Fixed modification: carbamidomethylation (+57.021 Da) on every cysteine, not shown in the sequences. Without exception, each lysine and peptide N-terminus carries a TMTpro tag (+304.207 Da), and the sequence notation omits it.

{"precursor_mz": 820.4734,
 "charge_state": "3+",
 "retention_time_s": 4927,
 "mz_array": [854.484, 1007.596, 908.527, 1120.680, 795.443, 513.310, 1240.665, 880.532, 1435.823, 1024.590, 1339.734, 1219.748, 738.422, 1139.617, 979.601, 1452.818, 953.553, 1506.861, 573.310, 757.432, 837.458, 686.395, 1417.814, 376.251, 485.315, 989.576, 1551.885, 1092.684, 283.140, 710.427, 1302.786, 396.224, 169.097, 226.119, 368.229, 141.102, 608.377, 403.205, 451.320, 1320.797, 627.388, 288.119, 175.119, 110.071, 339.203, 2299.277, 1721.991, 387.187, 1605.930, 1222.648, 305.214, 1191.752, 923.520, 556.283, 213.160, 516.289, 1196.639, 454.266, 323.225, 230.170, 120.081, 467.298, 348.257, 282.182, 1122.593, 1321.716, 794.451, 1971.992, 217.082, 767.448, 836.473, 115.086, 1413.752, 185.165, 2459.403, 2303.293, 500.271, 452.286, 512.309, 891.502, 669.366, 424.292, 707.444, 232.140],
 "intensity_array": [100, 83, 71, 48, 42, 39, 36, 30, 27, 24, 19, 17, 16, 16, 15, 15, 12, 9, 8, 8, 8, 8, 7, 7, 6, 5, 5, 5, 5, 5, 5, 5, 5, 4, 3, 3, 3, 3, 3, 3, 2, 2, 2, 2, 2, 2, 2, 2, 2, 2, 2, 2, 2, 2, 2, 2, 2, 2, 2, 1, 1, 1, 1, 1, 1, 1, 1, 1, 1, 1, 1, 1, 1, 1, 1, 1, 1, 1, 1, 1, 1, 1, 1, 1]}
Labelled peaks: 175.12 is y1 +R, 232.14 is y2 +G, 403.21 is y4 +GN, 516.29 is y5 +L, 573.31 is y6 +G, 686.40 is y7 +L, 757.43 is y8 +A, 854.48 is y9 +P, 953.55 is y10 +V, 1024.59 is y11 +A, 1139.62 is y12 +D, 1240.67 is y13 +T, 1339.73 is y14 +V, 1452.82 is y15 +L, 1551.89 is y16 +V, 1721.99 is y18 +GL, 376.25 is b1 +A, 513.31 is b2 +H, 738.42 is b4 +PQ, 795.44 is b5 +G, 908.53 is b6 +L, 1007.60 is b7 +V, 1120.68 is b8 +L, 1219.75 is b9 +V, 1320.80 is b10 +T, 1435.82 is b11 +D, 1506.86 is b12 +A, 1605.93 is b13 +V, 556.28 is y6-NH3, 669.37 is y7-NH3, 837.46 is y9-NH3, 1122.59 is y12-NH3, 1222.65 is y13-H2O, 1321.72 is y14-H2O, 767.45 is y16-H2O 2+, 891.50 is b6-NH3, 1302.79 is b10-H2O, 1417.81 is b11-H2O, 348.26 is a1, 485.32 is a2, 710.43 is a4, 880.53 is a6, 979.60 is a7, 1092.68 is a8, 1191.75 is a9, 2459.40 is p, 141.10 is internal PA-CO, 169.10 is internal PA, 185.17 is internal LV-CO, 213.16 is internal LV, 217.08 is internal TD, 226.12 is internal PQ, 282.18 is internal PAL, 283.14 is internal PQG, 288.12 is internal TDA, 339.20 is internal AVPA, 387.19 is internal VTDA, 396.22 is internal PQGL, 452.29 is internal PALGL, 608.38 is internal PQGLVL, 110.07 is Imm-H, 305.21 is tag ion
Sequence: AHPQGLVLVTDAVPALGLGNGR (99%)
Monoisotopic mass: 2458.3981 Da
Protein: N-acetylglucosamine-6-phosphate deacetylase (Amdhd2, Q5BJY6)
Taxon: Rattus norvegicus
Precursor neutral mass: 2458.398 Da
Order taken from the database: P3-Q4, G19-N20

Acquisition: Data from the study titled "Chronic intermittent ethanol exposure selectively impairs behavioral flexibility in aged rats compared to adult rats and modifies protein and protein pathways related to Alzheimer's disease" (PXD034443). Sample origin: Rattus norvegicus. The digest was prepared with trypsin. The mass spectrometer used for acquisition was Q Exactive HF.